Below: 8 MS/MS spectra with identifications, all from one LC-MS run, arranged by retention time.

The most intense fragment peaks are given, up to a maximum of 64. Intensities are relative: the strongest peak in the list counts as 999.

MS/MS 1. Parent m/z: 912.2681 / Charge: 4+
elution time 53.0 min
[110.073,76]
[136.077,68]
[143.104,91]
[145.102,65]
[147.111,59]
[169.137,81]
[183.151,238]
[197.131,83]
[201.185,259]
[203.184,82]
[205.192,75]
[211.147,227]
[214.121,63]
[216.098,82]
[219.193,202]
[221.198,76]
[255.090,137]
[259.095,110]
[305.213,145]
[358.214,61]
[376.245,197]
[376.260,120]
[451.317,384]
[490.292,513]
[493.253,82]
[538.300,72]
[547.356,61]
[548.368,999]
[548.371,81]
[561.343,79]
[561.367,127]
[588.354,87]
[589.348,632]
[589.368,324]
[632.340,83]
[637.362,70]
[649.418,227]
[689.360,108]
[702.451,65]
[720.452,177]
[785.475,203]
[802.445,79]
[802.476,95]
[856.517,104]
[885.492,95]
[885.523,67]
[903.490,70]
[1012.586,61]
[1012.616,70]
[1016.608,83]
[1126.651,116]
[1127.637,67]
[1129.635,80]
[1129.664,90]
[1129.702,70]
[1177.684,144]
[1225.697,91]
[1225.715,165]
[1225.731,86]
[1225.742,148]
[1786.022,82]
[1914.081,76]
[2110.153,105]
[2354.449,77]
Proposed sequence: [iTRAQ8plex]-ANVPVAGVNVPVIGGHAGITILPLFSQATPK[iTRAQ8plex] [0.99]
Elemental formula: C154[13C]14H277N43[15N]2O44 | Precursor error: -21.9 ppm | Matched intensity: 42% | Source protein: Malate dehydrogenase (Ahy_B03g066347, A0A445A3S6) | Order taken from the database: V3-V5, G7-V8, P11-H16, A17-G18, I19-L22, P23-Q27
Fragment annotation:
- 110.073: H immonium
- 216.098: internal SQ
- 305.213: whole tag
- 358.214: internal PLF
- 376.245: b1
- 451.317: y1
- 490.292: b2
- 538.300: internal PVAGVN
- 548.371: y2
- 561.367: a3
- 589.348: y8-H2O 2+
- 649.418: y3
- 702.451: y4-H2O
- 720.452: y4
- 785.475: b5
- 856.517: b6
- 1012.616: b8
- 1126.651: b9
- 1177.684: b22 2+
- 1225.715: b10
- 1786.022: b16
- 1914.081: b18

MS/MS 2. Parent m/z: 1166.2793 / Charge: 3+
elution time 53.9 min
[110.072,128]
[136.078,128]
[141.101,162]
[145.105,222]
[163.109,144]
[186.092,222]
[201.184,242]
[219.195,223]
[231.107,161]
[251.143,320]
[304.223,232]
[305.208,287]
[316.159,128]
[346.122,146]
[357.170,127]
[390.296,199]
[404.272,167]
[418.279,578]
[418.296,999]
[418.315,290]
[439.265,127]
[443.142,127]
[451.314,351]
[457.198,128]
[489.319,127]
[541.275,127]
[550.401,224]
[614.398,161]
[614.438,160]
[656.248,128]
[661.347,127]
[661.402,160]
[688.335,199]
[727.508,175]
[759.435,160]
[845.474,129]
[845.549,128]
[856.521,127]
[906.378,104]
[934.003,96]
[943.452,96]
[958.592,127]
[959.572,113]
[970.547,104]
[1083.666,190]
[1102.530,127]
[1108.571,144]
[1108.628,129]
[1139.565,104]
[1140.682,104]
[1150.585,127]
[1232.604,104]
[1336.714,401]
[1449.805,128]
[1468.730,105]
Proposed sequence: [iTRAQ8plex]-IPVIENLGATEDQFDTIDLSDNEIVK[iTRAQ8plex] [0.90]
Elemental formula: C140[13C]14H250N36[15N]2O53 | Precursor error: -8.1 ppm | Matched intensity: 27% | Order taken from the database: P2-I4, E5-L7, A9-T16, D18-L19, S20-V25
Fragment annotation:
- 346.122: internal TED
- 390.296: a1
- 418.296: b1
- 451.314: y1
- 727.508: b4
- 1083.666: b7
- 1108.628: y7
- 1140.682: b8
- 1336.714: y9
- 1449.805: y10

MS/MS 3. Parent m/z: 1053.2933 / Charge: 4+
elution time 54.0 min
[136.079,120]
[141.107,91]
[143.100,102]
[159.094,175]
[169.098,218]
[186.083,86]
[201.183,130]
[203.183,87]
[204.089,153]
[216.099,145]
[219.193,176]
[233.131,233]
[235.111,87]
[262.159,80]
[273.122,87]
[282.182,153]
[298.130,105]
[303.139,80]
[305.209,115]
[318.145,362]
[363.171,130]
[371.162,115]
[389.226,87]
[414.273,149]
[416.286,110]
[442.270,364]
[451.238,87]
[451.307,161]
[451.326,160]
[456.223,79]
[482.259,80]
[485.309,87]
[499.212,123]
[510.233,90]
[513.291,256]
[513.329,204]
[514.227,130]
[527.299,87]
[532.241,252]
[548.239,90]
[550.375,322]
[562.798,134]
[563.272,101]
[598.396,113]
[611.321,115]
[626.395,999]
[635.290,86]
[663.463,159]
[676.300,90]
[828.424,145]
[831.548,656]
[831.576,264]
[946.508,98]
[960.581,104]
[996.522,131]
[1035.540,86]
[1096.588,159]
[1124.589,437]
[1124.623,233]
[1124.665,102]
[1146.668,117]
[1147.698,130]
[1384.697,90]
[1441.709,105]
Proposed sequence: [iTRAQ8plex]-HALPSGEGAPYGVDISTGGIANSFTNFVWEPAIVK[iTRAQ8plex] [0.90]
Elemental formula: C179[13C]14H293N47[15N]2O56 | Precursor error: -13.2 ppm | Matched intensity: 49% | Order taken from the database: A2-L3, P4-E7, G8-A9, V13-D14, I15-V28, P31-A32
Fragment annotation:
- 159.094: W immonium
- 305.209: whole tag
- 414.273: a1
- 416.286: y5 2+
- 442.270: b1
- 451.326: y1
- 485.309: a2
- 499.212: internal PSGEGA
- 510.233: internal FTNF
- 550.375: y2
- 562.798: b9 2+
- 598.396: a3
- 611.321: b10 2+
- 626.395: b3
- 663.463: y3
- 828.424: b14 2+
- 831.548: y5
- 960.581: y6
- 996.522: b7
- 1035.540: b8-H2O
- 1096.588: a9
- 1124.589: b9
- 1146.668: y7
- 1384.697: b11
- 1441.709: b12

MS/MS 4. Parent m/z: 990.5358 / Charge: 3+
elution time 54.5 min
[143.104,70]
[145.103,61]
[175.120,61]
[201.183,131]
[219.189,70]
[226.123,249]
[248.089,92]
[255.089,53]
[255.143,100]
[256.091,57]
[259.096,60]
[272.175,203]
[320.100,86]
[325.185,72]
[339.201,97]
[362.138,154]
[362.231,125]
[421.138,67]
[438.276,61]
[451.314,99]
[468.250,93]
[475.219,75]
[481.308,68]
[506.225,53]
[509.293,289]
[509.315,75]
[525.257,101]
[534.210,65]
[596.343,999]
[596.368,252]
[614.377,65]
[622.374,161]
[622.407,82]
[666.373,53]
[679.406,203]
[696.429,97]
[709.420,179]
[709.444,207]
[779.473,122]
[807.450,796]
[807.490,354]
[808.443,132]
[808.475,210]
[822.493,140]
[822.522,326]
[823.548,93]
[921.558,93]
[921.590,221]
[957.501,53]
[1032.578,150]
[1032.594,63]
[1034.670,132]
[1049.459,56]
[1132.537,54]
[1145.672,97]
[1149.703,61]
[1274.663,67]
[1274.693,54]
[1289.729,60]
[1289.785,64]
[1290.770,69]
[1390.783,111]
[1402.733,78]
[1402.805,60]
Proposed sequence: [iTRAQ8plex]-GFLGQPQLEGALTGM[Oxidation]DLVIIPAGVPR [0.99]
Elemental formula: C127[13C]7H221N34[15N]O38S | Precursor error: -17.1 ppm | Matched intensity: 42% | Order taken from the database: L3-G4, Q5-Q7, G10-M15, P21-V24
Fragment annotation:
- 175.120: y1
- 255.143: y2-NH3
- 272.175: y2
- 325.185: internal PAGV
- 339.201: internal PQL
- 362.231: b1
- 421.138: internal TGM[Oxidation]D
- 468.250: internal PQLE
- 475.219: internal M[Oxidation]DLV
- 481.308: a2
- 509.293: b2
- 596.343: y6
- 679.406: b4
- 709.444: y7
- 822.522: y8
- 921.590: y9
- 1032.578: b7
- 1034.670: y10
- 1145.672: b8
- 1149.703: y11
- 1274.693: b9

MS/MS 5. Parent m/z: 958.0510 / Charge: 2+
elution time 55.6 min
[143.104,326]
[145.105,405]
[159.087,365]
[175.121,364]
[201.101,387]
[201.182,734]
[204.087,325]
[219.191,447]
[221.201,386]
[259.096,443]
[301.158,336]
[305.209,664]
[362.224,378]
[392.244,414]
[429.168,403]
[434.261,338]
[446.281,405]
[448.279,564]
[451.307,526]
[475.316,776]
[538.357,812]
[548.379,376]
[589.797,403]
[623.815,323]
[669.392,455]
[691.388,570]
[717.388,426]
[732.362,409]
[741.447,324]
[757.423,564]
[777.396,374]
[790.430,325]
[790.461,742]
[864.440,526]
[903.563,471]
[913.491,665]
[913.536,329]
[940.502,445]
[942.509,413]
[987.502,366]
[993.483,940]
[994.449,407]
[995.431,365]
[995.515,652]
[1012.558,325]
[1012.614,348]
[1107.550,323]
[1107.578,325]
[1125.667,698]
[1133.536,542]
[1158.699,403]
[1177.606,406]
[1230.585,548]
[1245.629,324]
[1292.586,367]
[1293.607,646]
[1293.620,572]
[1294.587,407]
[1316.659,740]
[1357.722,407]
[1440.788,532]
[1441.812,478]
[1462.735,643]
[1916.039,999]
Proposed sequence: [iTRAQ8plex]-GLSEVIVGVLGGGQLGR [0.90]
Elemental formula: C77[13C]7H147N24[15N]O25 | Precursor error: -17.3 ppm | Matched intensity: 16% | Order taken from the database: G1-L2, S3-E4, I6-V9, L10-G16
Fragment annotation:
- 175.121: y1
- 305.209: whole tag
- 475.316: b2
- 691.388: b4
- 757.423: y8
- 790.461: b5
- 1125.667: y12
- 1158.699: b9

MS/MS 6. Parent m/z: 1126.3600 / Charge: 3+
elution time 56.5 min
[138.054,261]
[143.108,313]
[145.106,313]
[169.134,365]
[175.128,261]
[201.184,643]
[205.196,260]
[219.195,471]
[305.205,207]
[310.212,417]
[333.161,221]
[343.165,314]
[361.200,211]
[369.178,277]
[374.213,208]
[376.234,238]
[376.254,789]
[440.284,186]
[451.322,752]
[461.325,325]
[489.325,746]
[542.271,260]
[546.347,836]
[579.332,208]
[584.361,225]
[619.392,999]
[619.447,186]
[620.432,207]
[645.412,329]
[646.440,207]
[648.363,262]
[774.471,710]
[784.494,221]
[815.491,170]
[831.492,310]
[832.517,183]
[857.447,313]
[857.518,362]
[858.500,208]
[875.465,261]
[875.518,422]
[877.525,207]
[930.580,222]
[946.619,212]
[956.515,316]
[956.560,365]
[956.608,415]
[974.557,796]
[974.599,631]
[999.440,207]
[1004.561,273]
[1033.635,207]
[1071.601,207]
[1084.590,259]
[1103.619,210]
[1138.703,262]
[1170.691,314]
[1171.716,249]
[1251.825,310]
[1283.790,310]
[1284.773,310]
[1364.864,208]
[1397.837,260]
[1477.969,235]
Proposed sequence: [iTRAQ8plex]-ALGVETVPVLIGPVSYLLLSK[iTRAQ8plex]PAK[iTRAQ8plex] [0.99]
Elemental formula: C138[13C]21H270N35[15N]3O40 | Precursor error: -8.7 ppm | Matched intensity: 35% | Order taken from the database: P8-V9, I11-Y16, L19-K21, P22-A23
Fragment annotation:
- 310.212: y3 2+
- 376.254: b1
- 451.322: y1
- 489.325: b2
- 546.347: b3
- 645.412: b4
- 774.471: b5
- 857.518: b6-H2O
- 875.518: b6
- 956.560: b7-H2O
- 974.599: b7
- 1170.691: b9
- 1251.825: y6
- 1283.790: b10
- 1477.969: y8

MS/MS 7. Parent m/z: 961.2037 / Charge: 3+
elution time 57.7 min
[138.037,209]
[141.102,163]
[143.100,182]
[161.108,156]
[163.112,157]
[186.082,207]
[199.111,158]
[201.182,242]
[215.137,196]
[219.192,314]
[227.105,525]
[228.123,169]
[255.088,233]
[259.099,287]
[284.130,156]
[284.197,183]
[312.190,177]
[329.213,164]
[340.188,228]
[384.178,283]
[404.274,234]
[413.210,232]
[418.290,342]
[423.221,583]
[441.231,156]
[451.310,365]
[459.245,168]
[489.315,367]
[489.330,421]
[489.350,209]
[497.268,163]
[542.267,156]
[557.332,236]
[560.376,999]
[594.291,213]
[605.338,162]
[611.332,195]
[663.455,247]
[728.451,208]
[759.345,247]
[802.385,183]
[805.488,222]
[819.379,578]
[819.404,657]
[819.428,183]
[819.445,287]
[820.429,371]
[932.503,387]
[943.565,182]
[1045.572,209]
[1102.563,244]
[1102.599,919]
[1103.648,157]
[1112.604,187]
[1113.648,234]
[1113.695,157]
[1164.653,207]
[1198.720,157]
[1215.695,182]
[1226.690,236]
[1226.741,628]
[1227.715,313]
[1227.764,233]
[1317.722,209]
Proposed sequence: [iTRAQ8plex]-IAAPASQLGLPELTLGIIPGFGGTQR [0.90]
Elemental formula: C124[13C]7H217N34[15N]O37 | Precursor error: -16.9 ppm | Matched intensity: 37% | Source protein: Uncharacterized protein (Ahy_B05g074819, A0A444YZV2) | Order taken from the database: P4-A5, S6-Q7, L8-G9, P11-T14, P19-R26
Fragment annotation:
- 284.197: internal LGL
- 340.188: internal LPE
- 418.290: b1
- 441.231: internal PELT
- 489.330: b2
- 497.268: internal PASQL
- 560.376: b3
- 728.451: b5
- 802.385: y8-NH3
- 819.404: y8
- 819.445: y16-H2O 2+
- 932.503: y9
- 943.565: b7
- 1045.572: y10
- 1102.599: y11
- 1113.648: b9
- 1215.695: y12
- 1226.741: b10

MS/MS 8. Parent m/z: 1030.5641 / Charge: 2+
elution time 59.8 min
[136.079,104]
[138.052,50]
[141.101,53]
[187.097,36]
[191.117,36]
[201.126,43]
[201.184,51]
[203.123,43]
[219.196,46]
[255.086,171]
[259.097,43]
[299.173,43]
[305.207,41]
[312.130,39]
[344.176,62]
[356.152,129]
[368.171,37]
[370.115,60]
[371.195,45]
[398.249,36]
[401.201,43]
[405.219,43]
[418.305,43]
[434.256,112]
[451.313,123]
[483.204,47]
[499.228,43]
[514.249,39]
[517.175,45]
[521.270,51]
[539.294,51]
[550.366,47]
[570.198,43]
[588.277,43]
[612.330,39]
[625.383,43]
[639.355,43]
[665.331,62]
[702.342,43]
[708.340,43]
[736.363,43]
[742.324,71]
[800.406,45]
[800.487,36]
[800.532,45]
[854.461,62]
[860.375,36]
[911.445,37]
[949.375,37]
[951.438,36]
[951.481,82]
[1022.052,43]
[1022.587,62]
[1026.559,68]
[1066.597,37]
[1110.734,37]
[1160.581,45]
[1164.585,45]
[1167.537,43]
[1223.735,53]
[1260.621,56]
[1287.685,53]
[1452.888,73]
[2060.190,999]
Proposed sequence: [iTRAQ8plex]-ESSGATNPLVALLNTLR [0.90]
Elemental formula: C82[13C]7H154N25[15N]O29 | Precursor error: -21.5 ppm | Matched intensity: 11% | Order taken from the database: S2-G4, P8-V10, A11-R17
Fragment annotation:
- 305.207: whole tag
- 434.256: b1
- 665.331: b4
- 736.363: b5
- 800.487: y7
- 951.481: b7
- 1022.052: precursor-NH3 2+
- 1223.735: y11

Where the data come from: The biological source of the sample is Arachis hypogaea. Proteomic identification and quantitation of peanut shells under different treatment conditions. Samples were iTRAQ-labelled, pooled into two multiplexed sets, and each set was separated into high-pH reversed-phase fractions analysed by LC-MS/MS. Sample details: run type: fraction series; material: shell; extract: high-pH reversed-phase peptide fraction; itraq channels: mixed treatment conditions. Proteolysis: trypsin. The measurements were made on TripleTOF 5600.